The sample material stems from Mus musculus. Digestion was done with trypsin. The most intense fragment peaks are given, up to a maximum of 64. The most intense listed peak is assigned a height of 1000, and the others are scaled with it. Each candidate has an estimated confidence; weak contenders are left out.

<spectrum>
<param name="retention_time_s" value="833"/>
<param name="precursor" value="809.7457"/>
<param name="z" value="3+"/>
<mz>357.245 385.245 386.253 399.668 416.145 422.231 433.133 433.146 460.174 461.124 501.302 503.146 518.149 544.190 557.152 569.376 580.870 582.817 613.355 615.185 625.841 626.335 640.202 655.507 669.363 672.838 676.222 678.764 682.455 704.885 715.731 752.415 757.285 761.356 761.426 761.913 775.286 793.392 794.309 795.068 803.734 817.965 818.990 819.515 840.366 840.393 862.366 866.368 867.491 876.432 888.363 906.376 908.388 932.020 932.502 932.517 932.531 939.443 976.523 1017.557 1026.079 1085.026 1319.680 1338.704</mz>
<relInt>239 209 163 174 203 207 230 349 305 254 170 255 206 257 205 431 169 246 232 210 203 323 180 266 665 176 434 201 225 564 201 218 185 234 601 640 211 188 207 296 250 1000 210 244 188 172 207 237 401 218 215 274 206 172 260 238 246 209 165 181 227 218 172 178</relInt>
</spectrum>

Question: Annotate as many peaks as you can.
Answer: {"569.376": "y5", "682.455": "y6 +I", "819.515": "y7 +H", "625.841": "y12(2+)", "669.363": "y13(2+) +S", "704.885": "y14(2+) +A", "761.426": "y15(2+) +L", "817.965": "y16(2+) +I", "867.491": "y17(2+) +V", "932.020": "y18(2+) +E", "1026.079": "y20(2+) +TS", "906.376": "b8", "752.415": "y15-H2O(2+)", "1017.557": "y20-NH3(2+)", "676.222": "b6-H2O", "775.286": "b7-H2O", "888.363": "b8-H2O", "803.734": "prec-H2O(3+)", "385.245": "internal ILAS", "932.517": "y18(2+)+i"}

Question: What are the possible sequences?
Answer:
- C[+57.0215]TDTSEVILASSGGETHIAIPLR: 99%